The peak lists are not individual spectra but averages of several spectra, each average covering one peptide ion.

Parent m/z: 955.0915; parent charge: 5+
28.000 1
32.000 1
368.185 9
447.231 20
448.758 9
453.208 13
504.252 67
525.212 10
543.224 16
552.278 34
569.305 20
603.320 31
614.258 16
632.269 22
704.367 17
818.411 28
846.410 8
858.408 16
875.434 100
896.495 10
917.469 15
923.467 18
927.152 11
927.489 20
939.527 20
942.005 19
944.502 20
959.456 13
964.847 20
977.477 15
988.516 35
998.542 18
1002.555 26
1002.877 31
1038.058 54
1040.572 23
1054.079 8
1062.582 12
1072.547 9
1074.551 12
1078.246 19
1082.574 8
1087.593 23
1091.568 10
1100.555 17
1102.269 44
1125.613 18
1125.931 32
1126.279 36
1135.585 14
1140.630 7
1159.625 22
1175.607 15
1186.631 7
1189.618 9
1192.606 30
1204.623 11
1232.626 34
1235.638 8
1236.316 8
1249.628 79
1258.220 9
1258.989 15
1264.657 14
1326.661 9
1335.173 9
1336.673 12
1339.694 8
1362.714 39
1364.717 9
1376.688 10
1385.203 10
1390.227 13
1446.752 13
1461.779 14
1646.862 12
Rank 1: QVQNVSYGTIVN(deam)VR(cit)PVQIQGGDDSN(deam)VIGAIGGAVLGGFLGNTVGGGTGR (favoured) or QVQN(deam)VSYGTIVN(deam)VRPVQIQGGDDSN(deam)VIGAIGGAVLGGFLGNTVGGGTGR (outside chance)
Labelled peaks for the first candidate: y5 447.231; b4-17 453.208; y6 504.252; b5-17 552.278; b5 569.305; y7 603.320; y8 704.367; y9 818.411; b8-18 858.408; y10 875.434; y22^2+ 944.502; b9-18 959.456; b9 977.477; y11 988.516; b10-18 1072.547; y12 1135.585; b11 1189.618; y13 1192.606; y14 1249.628; y15 1362.714; y16 1461.779; y19 1646.862

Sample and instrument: The biological material was derived from Escherichia coli. For these spectra the fragmentation method was HCD.